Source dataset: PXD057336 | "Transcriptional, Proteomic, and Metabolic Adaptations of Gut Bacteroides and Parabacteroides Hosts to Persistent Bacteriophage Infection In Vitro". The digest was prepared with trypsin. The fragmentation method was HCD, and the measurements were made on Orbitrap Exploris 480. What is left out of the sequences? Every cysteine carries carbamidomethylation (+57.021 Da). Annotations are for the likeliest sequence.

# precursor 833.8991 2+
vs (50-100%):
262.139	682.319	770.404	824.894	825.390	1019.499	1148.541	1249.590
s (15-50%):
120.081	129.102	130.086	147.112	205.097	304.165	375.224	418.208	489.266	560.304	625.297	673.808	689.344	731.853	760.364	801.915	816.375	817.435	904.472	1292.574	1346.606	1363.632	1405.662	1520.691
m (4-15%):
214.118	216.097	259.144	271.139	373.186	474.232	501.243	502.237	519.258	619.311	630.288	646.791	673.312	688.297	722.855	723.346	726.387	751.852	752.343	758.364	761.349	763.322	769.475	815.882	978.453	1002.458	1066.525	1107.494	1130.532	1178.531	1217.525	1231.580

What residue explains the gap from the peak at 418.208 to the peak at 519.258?
Here the gap is 101.050, a match for threonine (T) with its residue mass of 101.048.

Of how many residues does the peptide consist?
Residues: 15.

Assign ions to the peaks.
  147.112 y1
  262.139 y2
  375.224 y3
  489.266 y4
  560.304 y5
  689.344 y6
  817.435 y7
  904.472 y8
  1019.499 y9
  1148.541 y10
  1249.590 y11
  625.297 y11^2
  1363.632 y12
  682.319 y12^2
  731.853 y13^2
  760.364 y14^2
  205.097 b2
  304.165 b3
  418.208 b4
  519.258 b5
  763.322 b7
  978.453 b9
  1107.494 b10
  1178.531 b11
  1292.574 b12
  646.791 b12^2
  1405.662 b13
  1520.691 b14
  129.102 y1-18
  130.086 y1-17
  1130.532 y10-18
  1231.580 y11-18
  1346.606 y12-17
  673.312 y12-18^2
  673.808 y12-17^2
  722.855 y13-18^2
  723.346 y13-17^2
  501.243 b5-18
  630.288 b6-18
  824.894 precursor-18^2
  825.390 precursor-17^2
  214.118 internal-VN
  216.097 internal-NT
  271.139 internal-GVN
  120.081 imm. F

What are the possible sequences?
1) FGVNTEDSKEANIDK: 99%

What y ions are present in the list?
y1, y2, y3, y4, y5, y6, y7, y8, y9, y10, y11, y12, y13 and y14.

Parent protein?
DNA gyrase subunit B (gyrB, A0A3E4KPK4, Bacteroides intestinalis), residues 490 to 504.